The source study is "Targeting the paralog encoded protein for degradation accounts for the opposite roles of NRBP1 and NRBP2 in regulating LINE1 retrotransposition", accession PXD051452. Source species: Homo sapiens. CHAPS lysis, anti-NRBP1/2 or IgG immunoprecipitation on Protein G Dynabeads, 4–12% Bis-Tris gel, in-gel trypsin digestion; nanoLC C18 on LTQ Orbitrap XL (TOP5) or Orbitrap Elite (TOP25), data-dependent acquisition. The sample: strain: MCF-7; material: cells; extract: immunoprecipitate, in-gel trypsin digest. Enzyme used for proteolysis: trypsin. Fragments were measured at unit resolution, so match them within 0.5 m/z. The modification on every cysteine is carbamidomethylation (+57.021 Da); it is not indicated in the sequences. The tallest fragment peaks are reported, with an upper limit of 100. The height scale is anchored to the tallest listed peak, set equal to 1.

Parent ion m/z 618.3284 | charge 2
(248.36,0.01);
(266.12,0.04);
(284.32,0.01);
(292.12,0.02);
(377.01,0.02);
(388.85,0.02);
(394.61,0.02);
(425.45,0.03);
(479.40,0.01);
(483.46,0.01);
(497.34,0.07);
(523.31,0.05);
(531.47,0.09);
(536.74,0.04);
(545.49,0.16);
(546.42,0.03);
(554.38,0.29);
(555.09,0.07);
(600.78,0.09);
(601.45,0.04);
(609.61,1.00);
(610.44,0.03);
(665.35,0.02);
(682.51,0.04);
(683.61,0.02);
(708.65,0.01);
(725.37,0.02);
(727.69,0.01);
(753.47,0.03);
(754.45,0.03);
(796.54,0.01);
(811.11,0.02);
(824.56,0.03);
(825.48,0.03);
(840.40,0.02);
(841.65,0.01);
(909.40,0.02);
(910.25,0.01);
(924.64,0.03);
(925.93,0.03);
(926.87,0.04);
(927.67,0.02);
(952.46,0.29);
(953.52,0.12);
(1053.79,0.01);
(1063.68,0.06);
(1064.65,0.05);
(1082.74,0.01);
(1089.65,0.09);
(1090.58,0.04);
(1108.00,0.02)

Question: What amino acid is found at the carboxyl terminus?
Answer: Residue: lysine (K).

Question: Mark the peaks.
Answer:
| m/z | ion |
|---|---|
| 609.61 | prec-18^2 |
| 554.38 | b4 or y5 |
| 952.46 | b8 |
| 545.49 | b9^2 |
| 953.52 | b8 13C |
| 1089.65 | b9 |
| 1090.58 | b9 13C |
| 824.56 | b7 |
| 753.47 | b6 |
| 924.64 | a8 |
| 425.45 | b3 |

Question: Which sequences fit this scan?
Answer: [+26.0157]-RLEEQAAQHK (confidence 0.85); anything else (confidence 0.15)

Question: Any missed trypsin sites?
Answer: 1 found, after R1.

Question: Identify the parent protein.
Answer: Plectin (PLEC, Q15149), residues 2016 to 2025.

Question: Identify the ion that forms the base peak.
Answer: The ion prec-18^2 gives the peak at m/z 609.61; it corresponds to the whole peptide after loss of water.

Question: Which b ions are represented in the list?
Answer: b3, b6, b7, b8 and b9.